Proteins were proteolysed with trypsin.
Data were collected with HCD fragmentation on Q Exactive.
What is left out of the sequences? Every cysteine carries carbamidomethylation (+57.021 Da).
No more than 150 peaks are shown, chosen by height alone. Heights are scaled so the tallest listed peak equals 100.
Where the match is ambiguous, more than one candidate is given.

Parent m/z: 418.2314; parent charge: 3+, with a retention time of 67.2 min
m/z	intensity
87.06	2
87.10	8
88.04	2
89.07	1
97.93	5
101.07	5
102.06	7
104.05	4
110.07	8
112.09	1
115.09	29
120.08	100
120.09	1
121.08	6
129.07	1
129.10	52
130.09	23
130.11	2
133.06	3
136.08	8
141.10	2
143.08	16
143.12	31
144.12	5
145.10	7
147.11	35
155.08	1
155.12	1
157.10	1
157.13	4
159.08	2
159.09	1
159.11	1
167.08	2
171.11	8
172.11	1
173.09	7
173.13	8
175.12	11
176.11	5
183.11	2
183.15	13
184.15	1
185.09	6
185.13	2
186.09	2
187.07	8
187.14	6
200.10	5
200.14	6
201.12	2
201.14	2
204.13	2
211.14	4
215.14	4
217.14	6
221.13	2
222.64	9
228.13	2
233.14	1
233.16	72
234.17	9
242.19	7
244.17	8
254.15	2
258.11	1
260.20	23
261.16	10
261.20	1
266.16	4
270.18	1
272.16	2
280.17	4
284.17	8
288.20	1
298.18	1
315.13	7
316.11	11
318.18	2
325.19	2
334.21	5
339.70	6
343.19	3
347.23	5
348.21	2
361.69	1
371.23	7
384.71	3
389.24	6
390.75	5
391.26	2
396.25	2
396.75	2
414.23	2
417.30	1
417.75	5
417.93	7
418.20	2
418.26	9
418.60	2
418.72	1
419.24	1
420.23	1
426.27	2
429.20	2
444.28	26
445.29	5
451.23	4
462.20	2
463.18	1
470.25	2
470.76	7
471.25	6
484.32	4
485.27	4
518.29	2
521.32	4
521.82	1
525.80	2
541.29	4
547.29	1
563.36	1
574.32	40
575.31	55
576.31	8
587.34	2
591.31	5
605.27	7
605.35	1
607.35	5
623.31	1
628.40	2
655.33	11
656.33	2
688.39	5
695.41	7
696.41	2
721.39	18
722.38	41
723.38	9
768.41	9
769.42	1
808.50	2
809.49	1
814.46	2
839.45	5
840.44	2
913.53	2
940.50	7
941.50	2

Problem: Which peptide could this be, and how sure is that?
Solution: AAGITALNAWHK
Confidence: 0.99

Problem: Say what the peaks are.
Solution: {"87.06": "immonium N", "110.07": "immonium H", "115.09": "a2", "129.10": "y1-H2O", "130.09": "y1-NH3", "130.11": "y1-H2O isotope", "143.08": "b2", "147.11": "y1", "159.09": "immonium W", "200.10": "b3", "266.16": "y2-H2O", "284.17": "y2", "384.71": "y6++", "414.23": "b5", "420.23": "y7++", "470.25": "y3", "470.76": "y8++", "485.27": "b6", "518.29": "y9-H2O++", "541.29": "y4", "547.29": "y10-NH3++", "655.33": "y5", "656.33": "y5 isotope", "768.41": "y6", "769.42": "y6 isotope", "839.45": "y7", "940.50": "y8", "941.50": "y8 isotope"}
Another precursor seems to contribute: PIKVGEALPSIK [z=3] - b2 211.14, y2 260.20, y3 347.23, y4 444.28, y6 628.40, y8 814.46, y9 913.53